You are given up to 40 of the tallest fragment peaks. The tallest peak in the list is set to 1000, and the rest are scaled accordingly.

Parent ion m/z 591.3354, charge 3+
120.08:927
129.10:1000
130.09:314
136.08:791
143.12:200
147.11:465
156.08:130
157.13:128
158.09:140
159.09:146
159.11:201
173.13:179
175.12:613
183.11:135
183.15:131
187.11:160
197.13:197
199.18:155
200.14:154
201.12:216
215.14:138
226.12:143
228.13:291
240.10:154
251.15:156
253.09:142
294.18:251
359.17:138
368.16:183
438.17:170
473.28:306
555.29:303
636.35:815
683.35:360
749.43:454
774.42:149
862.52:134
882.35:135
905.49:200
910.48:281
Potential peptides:
  SRDPVQLNLLYVQAR	99%
Formula: C78H130N24O23
Calculated mass: 1770.9741 Da
Explained intensity: 38%
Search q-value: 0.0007
Peptide ends: one end was not made by the enzyme
Residues whose order the peaks leave open: S1-D3, P4-V5, L7-N8, V12-A14
Annotation: y5 636.35, imm(Y) 136.08, y1 175.12, y6 749.43, b6 683.35, y4 473.28, b5 555.29, b8 910.48, y1-NH3 158.09, b3 359.17, y7 862.52

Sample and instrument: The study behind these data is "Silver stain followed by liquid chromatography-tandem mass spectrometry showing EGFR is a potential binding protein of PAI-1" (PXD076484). Sampled organism(s): Homo sapiens. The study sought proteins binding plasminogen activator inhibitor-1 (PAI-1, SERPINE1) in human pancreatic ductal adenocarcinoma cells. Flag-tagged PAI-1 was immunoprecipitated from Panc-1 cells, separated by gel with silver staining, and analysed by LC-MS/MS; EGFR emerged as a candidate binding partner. Protease for the digest: trypsin. Peptides were fragmented with HCD and the spectra were recorded on Q Exactive Plus.